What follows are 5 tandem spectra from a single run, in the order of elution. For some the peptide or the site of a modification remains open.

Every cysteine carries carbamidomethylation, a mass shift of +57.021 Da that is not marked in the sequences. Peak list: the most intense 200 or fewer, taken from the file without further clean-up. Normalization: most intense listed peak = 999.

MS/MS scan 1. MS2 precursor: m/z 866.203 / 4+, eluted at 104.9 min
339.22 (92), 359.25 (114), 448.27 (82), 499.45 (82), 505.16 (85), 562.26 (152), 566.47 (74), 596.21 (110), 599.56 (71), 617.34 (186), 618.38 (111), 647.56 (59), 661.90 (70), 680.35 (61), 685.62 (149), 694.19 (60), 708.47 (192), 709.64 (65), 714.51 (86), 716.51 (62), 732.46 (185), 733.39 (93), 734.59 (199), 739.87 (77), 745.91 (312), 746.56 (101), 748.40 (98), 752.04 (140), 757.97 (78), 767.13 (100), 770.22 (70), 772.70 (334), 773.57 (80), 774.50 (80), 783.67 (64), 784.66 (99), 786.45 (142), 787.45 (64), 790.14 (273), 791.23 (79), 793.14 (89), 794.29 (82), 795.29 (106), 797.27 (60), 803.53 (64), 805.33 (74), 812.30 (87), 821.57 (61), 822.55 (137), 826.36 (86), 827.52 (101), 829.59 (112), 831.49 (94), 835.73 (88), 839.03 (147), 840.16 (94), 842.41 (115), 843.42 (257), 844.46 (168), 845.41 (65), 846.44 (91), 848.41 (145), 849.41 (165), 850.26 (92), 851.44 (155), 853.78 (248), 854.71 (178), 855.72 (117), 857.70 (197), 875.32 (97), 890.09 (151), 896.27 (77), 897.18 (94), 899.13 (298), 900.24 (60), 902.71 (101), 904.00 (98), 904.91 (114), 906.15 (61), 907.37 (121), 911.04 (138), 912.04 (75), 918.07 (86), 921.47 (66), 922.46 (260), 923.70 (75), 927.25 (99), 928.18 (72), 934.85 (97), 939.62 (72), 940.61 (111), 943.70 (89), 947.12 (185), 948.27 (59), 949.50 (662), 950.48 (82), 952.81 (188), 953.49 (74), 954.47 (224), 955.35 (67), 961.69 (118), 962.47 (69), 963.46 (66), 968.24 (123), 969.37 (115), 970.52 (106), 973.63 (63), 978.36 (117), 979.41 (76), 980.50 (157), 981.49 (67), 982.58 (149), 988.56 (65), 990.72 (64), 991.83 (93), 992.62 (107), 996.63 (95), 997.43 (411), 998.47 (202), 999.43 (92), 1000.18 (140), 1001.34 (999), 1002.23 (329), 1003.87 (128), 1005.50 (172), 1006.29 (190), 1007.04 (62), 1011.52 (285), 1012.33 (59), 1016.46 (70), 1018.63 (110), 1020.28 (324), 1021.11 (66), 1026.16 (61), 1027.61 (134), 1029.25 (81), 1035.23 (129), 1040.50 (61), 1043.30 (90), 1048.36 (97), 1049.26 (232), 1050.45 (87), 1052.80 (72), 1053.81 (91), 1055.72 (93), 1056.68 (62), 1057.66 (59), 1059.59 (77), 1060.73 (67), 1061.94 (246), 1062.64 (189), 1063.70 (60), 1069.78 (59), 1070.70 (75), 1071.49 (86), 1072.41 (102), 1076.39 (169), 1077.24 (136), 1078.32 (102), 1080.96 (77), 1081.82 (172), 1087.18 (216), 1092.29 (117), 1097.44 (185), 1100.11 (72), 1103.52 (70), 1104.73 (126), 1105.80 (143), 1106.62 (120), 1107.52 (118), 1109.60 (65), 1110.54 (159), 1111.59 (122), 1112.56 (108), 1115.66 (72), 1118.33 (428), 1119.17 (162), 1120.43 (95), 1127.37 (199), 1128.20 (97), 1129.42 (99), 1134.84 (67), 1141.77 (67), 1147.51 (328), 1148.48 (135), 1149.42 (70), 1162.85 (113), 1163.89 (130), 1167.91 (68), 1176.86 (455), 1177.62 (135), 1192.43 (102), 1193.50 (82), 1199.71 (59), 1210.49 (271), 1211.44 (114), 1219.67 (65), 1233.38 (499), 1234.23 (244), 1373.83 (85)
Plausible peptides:
  TKPREEQYN[+0.9840]STYRVVSVLTVLHQDWLNGK | likely, 70%
  TKPREEQ[+0.9840]YNSTYRVVSVLTVLHQDWLNGK | unlikely, 20%
Same sequence; the site is what is uncertain.
Interpreted peaks, taking the likeliest candidate:
ion	m/z
y5	617.34
y6	732.46
y8	997.43
y9	1110.54
y17(2+)	982.58
y20(3+)	772.70
b9	1147.51
b17(2+)	1020.28
b20(2+)	1176.86
b21(2+)	1233.38
b24(3+)	949.50
b19-H2O(2+)	1118.33
y6 isotope	733.39
y8 isotope	998.47
y9 isotope	1111.59
b9 isotope	1148.48

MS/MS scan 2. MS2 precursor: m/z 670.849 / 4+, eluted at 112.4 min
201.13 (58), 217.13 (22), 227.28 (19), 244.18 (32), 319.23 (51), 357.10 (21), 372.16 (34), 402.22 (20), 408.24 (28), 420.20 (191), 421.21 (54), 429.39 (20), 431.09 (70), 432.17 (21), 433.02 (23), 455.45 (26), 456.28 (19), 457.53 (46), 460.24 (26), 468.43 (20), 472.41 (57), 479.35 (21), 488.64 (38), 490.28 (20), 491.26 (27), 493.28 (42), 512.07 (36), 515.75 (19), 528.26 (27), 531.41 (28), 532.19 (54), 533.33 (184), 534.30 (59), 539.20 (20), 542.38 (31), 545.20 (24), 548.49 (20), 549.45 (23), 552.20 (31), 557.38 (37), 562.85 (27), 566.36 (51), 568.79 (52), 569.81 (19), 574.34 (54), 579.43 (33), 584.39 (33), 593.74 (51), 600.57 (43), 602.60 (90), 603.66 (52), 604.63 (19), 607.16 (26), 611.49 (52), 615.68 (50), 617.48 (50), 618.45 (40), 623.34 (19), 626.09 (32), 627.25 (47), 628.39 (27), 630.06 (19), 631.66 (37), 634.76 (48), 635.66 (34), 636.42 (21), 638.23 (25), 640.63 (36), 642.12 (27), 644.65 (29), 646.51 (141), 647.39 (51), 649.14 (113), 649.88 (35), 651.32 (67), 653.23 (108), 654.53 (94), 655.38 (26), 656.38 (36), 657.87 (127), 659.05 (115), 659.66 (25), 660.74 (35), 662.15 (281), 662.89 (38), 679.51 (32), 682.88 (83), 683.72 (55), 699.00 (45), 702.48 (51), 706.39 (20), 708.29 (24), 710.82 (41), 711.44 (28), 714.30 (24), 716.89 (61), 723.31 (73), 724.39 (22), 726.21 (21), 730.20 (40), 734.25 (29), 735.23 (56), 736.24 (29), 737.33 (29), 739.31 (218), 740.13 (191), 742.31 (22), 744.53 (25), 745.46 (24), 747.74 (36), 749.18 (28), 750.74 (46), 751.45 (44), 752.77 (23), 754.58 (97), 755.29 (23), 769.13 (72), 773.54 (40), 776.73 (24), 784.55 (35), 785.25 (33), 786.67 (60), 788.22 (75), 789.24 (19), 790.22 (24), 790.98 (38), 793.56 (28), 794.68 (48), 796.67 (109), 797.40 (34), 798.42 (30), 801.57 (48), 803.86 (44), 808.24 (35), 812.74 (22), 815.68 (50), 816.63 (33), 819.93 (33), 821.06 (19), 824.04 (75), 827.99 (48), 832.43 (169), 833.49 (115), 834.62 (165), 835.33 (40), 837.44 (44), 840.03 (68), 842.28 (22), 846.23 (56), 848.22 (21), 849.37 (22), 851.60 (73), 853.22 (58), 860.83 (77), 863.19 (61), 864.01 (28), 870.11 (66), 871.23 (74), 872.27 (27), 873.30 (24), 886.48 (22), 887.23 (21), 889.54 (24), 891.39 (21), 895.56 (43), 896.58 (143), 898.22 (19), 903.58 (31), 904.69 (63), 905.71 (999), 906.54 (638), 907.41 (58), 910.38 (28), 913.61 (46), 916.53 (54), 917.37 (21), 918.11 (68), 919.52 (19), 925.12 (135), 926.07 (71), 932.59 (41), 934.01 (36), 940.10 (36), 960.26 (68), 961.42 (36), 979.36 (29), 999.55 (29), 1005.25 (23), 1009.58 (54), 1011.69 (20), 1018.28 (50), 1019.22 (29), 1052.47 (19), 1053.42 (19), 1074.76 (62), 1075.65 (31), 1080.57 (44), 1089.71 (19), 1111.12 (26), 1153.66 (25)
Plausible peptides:
  MVSHHN[+0.9840]LTTGATLINEQWLLTTAK | likely, 75%
Interpreted peaks:
ion	m/z
y3	319.23
y4	420.20
y5	533.33
y6	646.51
y7	832.43
y10(2+)	602.60
b13(2+)	682.88
b14(2+)	739.31
b15(2+)	796.67
b17(2+)	925.12
b20(3+)	754.58
y4 isotope	421.21
y5 isotope	534.30
y6 isotope	647.39
y7 isotope	833.49

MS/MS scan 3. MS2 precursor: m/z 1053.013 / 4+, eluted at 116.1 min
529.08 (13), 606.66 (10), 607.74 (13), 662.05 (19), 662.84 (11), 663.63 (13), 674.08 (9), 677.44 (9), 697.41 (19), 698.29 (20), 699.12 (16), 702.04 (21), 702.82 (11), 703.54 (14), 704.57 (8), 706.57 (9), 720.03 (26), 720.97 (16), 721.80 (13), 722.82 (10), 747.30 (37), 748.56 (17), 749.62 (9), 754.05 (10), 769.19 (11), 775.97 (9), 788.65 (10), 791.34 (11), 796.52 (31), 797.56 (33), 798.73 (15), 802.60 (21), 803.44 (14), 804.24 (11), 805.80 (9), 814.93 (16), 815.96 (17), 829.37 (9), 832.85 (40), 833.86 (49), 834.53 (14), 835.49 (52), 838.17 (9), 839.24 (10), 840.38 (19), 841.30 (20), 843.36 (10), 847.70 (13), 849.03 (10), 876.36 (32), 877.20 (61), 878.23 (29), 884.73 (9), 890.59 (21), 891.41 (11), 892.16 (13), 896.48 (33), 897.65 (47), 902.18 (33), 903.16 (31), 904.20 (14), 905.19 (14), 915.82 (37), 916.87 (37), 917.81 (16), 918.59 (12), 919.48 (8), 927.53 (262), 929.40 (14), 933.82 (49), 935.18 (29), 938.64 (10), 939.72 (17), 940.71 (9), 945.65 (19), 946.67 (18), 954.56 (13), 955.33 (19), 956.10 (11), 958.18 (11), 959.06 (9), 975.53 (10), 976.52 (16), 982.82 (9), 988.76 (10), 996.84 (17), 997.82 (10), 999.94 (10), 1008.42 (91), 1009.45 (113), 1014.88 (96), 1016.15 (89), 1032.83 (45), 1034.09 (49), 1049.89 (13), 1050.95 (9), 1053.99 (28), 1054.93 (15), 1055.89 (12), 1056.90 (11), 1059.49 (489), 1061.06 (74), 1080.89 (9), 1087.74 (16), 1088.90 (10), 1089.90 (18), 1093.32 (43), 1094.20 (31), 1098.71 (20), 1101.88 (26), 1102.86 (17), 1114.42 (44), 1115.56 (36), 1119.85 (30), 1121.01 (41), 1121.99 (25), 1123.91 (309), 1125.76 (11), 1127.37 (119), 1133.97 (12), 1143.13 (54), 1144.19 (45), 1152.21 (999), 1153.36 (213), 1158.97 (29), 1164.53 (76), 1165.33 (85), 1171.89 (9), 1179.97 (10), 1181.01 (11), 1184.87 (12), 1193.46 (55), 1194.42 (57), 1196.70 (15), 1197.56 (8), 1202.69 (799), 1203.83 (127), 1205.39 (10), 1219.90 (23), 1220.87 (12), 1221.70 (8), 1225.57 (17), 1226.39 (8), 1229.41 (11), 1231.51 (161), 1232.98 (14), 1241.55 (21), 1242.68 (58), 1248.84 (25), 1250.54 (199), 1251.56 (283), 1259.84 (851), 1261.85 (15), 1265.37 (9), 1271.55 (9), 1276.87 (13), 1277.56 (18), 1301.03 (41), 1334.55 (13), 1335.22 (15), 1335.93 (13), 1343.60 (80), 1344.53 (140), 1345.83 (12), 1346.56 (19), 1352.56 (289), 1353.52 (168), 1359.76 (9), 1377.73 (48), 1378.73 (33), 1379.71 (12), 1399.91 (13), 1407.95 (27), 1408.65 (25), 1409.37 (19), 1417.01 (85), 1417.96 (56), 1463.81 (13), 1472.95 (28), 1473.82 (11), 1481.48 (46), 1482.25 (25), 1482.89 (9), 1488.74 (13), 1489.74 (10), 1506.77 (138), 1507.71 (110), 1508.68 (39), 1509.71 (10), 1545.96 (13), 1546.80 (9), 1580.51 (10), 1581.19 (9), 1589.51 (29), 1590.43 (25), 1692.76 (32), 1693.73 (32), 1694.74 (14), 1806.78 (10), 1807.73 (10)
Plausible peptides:
  YFAHSILTVSEEEWNTGQTYTCVVAHEALPN[+0.9840]RVTER | likely, 70%
Interpreted peaks:
ion	m/z
y17(2+)	1008.42
y18(2+)	1059.49
y23(2+)	1352.56
y24(2+)	1417.01
y25(2+)	1481.48
y27(2+)	1589.51
b12	1377.73
b13	1506.77
b14	1692.76
y22-H2O(2+) or y22-NH3(2+)	1250.54
b12 isotope	1378.73
b13 isotope	1507.71
b14 isotope	1693.73

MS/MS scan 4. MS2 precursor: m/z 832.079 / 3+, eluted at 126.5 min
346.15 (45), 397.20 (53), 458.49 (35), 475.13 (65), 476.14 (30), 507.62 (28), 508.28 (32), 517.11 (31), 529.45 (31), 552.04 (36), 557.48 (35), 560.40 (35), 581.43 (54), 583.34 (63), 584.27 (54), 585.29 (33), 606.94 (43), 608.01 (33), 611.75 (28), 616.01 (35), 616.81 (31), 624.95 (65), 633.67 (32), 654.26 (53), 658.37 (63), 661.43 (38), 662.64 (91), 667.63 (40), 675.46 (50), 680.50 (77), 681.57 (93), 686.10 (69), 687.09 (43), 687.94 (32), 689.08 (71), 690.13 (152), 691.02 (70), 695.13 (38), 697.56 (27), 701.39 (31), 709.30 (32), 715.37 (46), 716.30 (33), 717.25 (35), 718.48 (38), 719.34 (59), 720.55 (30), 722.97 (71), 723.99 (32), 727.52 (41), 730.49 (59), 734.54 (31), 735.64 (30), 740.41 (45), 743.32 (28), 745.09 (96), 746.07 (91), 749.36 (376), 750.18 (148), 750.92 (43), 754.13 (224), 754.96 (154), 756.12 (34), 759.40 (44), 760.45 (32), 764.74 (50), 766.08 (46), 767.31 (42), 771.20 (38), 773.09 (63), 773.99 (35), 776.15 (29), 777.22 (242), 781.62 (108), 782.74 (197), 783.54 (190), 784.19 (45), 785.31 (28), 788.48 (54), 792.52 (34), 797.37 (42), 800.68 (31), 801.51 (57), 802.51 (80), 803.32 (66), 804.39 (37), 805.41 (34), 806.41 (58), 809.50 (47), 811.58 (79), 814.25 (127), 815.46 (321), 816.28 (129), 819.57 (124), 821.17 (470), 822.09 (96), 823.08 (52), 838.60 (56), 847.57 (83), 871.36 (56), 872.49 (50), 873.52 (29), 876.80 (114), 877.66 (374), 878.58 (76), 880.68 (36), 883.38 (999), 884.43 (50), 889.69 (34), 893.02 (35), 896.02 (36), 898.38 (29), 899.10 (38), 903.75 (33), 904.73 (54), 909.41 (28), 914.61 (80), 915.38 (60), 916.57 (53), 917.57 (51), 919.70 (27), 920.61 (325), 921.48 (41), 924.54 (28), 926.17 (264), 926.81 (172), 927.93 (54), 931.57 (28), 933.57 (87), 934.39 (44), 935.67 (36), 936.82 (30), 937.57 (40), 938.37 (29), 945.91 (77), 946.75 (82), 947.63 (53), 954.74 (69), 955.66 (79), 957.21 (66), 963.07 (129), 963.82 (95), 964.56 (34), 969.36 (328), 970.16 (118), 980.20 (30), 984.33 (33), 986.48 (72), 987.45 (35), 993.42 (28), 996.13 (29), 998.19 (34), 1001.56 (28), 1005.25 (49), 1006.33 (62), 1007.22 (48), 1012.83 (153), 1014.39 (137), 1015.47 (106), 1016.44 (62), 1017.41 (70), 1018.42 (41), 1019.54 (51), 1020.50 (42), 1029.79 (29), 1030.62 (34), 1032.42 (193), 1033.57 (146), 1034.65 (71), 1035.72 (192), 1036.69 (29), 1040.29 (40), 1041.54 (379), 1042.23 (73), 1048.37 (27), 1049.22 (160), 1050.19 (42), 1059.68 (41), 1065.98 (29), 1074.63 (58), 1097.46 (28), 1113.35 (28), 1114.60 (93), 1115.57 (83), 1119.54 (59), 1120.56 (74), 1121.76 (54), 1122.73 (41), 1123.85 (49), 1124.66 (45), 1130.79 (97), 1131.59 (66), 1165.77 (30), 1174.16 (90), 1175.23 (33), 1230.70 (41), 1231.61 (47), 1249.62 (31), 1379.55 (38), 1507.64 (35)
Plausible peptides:
  N[+0.9840]TGREEFLTAFLQNYQLAYSK | possible, 55%
  NTGREEFLTAFLQ[+0.9840]NYQLAYSK | unlikely, 25%
  NTGREEFLTAFLQNYQLAYSK isolated at M+1 | unlikely, 10%
Source protein: IgGFc-binding protein (FCGBP, Q9Y6R7); Location: 30-50; Taxon: Homo sapiens
Interpreted peaks, taking the likeliest candidate:
ion	m/z
y3	397.20
y6	709.30
y8	986.48
y9	1114.60
b10	1120.56
b17(2+)	1014.39
b9-NH3	1032.42
y19-H2O(2+) or b19(2+)	1130.79
y8 isotope	987.45
b9-NH3 isotope	1033.57

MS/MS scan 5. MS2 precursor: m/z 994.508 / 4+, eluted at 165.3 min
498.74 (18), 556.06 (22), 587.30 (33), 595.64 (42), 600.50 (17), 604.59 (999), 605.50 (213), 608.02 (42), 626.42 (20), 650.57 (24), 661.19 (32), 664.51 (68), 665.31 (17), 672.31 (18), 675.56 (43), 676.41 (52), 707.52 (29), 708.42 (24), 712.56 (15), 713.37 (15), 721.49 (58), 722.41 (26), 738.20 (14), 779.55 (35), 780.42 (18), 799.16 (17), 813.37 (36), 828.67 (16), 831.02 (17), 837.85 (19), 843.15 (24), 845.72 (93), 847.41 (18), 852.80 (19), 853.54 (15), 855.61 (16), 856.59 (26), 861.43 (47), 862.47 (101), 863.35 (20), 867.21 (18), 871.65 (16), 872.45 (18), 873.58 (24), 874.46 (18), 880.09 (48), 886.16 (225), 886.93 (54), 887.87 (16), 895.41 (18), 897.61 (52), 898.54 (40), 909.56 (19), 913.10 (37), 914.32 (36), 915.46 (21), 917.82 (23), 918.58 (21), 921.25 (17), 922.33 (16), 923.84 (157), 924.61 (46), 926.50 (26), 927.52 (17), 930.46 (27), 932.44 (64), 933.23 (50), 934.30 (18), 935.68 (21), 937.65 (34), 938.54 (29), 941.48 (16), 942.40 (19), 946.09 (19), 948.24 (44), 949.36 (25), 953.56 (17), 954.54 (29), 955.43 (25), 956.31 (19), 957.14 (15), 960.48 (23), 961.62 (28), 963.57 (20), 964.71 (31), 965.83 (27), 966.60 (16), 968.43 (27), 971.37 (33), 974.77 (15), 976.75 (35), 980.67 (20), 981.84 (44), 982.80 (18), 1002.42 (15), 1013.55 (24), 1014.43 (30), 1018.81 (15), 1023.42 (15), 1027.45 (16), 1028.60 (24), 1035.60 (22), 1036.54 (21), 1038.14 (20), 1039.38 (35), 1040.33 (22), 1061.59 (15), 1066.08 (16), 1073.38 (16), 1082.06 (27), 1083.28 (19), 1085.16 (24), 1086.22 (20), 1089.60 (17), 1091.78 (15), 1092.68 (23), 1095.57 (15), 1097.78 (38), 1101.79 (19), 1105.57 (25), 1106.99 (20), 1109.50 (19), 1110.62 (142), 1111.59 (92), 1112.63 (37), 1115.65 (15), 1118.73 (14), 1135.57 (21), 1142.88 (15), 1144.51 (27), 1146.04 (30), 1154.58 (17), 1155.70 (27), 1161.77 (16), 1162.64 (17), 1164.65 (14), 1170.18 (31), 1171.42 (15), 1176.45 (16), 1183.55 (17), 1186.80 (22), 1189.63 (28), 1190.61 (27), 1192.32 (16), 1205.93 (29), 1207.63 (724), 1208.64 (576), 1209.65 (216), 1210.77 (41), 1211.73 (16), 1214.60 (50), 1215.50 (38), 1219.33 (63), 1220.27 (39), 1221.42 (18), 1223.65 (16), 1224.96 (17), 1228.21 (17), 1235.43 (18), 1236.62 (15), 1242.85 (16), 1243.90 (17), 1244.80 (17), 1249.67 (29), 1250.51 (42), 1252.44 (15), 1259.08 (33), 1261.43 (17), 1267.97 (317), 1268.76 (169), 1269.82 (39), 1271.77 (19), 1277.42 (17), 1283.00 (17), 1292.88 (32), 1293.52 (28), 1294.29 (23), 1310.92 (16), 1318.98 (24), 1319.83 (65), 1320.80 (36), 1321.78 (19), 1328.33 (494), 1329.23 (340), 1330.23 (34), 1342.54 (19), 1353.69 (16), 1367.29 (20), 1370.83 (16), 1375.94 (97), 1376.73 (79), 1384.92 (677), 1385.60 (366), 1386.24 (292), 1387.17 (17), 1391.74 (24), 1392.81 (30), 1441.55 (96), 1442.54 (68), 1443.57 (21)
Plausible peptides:
  GLTFQ[+0.9840]QNASSM[+15.9949]CVPDQDTAIRVFAIPPSFASIFLTK | unlikely, 30%
  GLTFQQ[+0.9840]NASSM[+15.9949]CVPDQDTAIRVFAIPPSFASIFLTK | unlikely, 30%
  GLTFQQN[+0.9840]ASSM[+15.9949]CVPDQDTAIRVFAIPPSFASIFLTK | unlikely, 25%
Same sequence; the site is what is uncertain.
Interpreted peaks, taking the likeliest candidate:
ion	m/z
y7	779.55
y8	926.50
y9	1013.55
y10	1110.62
y11	1207.63
y11(2+)	604.59
y13	1391.74
y23(2+)	1267.97
y23(3+)	845.72
b6	676.41
b8	861.43
b13	1441.55
b24(2+)	1328.33
b25(2+)	1384.92
y7 isotope	780.42
y8 isotope	927.52
y10 isotope	1111.59
y11 isotope	1208.64
b13 isotope	1442.54

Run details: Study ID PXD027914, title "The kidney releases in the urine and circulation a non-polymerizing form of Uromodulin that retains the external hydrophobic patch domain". The sample originates from Homo sapiens. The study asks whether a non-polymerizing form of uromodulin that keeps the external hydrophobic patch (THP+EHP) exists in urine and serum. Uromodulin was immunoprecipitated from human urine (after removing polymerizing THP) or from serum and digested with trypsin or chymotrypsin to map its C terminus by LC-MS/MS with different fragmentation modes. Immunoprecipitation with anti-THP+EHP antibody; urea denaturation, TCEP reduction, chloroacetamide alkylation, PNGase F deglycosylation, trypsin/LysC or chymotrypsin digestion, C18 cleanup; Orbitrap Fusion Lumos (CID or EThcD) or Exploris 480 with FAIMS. Sample details: method: Orbitrap Fusion Lumos, trypsin digest, CID. The protease here was trypsin. Fragmentation technique: CID. The fragment scans are low resolution (about ±0.5 m/z).